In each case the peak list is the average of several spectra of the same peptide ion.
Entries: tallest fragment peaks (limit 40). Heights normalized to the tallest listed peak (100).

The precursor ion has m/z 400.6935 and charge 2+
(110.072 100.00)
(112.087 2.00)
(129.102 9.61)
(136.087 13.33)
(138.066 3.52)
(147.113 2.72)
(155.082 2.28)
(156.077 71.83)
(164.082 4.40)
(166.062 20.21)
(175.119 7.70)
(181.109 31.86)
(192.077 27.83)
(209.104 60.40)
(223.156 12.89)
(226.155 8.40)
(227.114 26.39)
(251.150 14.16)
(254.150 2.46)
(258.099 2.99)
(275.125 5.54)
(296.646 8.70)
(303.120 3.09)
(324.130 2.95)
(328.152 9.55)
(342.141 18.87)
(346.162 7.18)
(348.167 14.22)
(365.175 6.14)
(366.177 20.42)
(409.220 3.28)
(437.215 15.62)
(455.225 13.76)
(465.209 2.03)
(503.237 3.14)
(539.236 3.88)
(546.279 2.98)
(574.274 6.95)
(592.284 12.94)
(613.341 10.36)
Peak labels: 156.077 (y1 +H); 227.114 (y2 +A); 342.141 (y3 +D); 455.225 (y4 +L); 592.284 (y5 +H); 296.646 (y5²⁺); 365.175 (y6²⁺ +H); 209.104 (b2 +AH); 346.162 (b3 +H); 574.274 (b5 +LD); 138.066 (y1-H2O); 324.130 (y3-H2O); 437.215 (y4-H2O); 328.152 (b3-H2O); 181.109 (a2); 546.279 (a5); 223.156 (int. HL-CO); 251.150 (int. HL); 275.125 (int. HH); 366.177 (int. HLD); 503.237 (int. HHLD); 110.072 (Imm-H)
Likeliest peptide: AHHLDAH, probability 99%
Modifications: none | Explained intensity: 76% | Species: Escherichia coli

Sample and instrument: organism=Escherichia coli. Spectra were acquired by HCD fragmentation.